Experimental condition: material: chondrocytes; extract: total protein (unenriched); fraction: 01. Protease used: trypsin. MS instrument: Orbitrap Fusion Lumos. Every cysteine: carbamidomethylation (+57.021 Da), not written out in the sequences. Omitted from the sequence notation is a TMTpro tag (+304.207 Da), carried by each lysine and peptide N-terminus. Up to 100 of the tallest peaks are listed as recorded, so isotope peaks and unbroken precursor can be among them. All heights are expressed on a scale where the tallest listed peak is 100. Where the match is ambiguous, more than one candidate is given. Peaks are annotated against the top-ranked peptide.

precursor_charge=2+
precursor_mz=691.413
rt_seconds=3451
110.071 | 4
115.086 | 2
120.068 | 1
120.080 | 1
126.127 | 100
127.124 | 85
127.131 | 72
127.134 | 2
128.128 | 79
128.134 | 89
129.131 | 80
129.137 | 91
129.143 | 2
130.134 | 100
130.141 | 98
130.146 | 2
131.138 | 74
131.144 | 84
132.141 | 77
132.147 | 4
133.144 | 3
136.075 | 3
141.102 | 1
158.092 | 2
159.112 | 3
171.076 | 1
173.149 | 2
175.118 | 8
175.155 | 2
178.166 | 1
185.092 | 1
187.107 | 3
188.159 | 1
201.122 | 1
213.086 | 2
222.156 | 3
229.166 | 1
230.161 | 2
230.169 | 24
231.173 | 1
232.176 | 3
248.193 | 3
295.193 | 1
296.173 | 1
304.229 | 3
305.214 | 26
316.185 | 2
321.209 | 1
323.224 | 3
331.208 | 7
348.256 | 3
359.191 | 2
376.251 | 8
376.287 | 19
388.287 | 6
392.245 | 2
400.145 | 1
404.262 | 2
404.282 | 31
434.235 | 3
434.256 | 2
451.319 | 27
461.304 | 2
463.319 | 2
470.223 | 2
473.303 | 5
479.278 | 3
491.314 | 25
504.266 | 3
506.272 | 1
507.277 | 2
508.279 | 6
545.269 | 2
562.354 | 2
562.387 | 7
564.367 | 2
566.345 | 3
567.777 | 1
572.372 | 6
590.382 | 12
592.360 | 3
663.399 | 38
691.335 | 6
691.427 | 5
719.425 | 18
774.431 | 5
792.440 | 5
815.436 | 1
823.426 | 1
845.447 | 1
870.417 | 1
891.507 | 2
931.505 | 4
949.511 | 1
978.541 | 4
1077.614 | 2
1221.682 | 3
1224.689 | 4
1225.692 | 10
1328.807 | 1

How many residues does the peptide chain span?
7 residues long.

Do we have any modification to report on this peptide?
None to report.

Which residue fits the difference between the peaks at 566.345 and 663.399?
Subtraction gives 97.054, which matches the residue mass of proline (P) (97.053).

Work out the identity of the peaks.
reporter 126.13, reporter 127.12, reporter 127.13, reporter 127.13, reporter 128.13, reporter 128.13, reporter 129.13, reporter 129.14, reporter 129.14, reporter 130.13, reporter 130.14, reporter 130.15, reporter 131.14, reporter 131.14, reporter 132.14, reporter 132.15, reporter 133.14, internal SV-CO 159.11, internal PD-CO 185.09, internal SV 187.11, internal PD 213.09, cleaved tag 305.21, a1 376.29, b1 404.28, y1 451.32, a2 463.32, b2-H2O 473.30, b2 491.31, a3 562.39, y2 566.35, b3-H2O 572.37, b3 590.38, y3 663.40, a4 691.43, b4 719.43, y4-H2O 774.43, y4 792.44, y5 891.51, b6 931.51, y6 978.54

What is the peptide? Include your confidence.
{"VSVEPDK": 0.99}